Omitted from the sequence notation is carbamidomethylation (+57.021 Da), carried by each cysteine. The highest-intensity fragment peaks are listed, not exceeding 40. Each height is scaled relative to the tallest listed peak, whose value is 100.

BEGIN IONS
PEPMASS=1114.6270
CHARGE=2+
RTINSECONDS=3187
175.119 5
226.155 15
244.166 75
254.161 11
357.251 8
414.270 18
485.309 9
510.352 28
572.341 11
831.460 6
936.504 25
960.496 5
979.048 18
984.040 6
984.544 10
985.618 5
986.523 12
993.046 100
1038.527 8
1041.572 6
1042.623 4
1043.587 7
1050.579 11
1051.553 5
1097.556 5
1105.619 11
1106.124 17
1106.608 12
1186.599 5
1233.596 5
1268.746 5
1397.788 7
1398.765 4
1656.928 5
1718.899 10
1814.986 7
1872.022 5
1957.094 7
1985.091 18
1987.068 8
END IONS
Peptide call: KKPRPPPALGPEETSASAGLPK 0.99
Mods: none; Theoretical neutral mass: 2227.2325 Da; Precursor error: +3.1 ppm; Matched intensity: 82%; Taxon: Homo sapiens; Neutral mass: 2227.239 Da; Order not fixed by the main ion series: P3-R4, P5-G10, P11-E12, T14-A16
Peak assignments:
ion	m/z
y2-H2O+	226.16
y2+	244.17
int. PR	254.16
y3+	357.25
y4+	414.27
y5+	485.31
b4+	510.35
y6+	572.34
y9+	831.46
b19++	936.50
y10+	960.50
b20-H2O++	984.04
b20-H2O++ isotope	984.54
y20++	986.52
b20++	993.05
b21++	1041.57
y21++	1050.58
parent-H2O++	1105.62
parent-H2O++ isotope	1106.12
y12+	1186.60
b12+	1268.75
b13+	1397.79
y18+	1718.90
b18+	1814.99
a20+	1957.09
b20+	1985.09

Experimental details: In terms of species, the sample is from Homo sapiens. Digestion of the proteins employed trypsin. Fragmentation: HCD.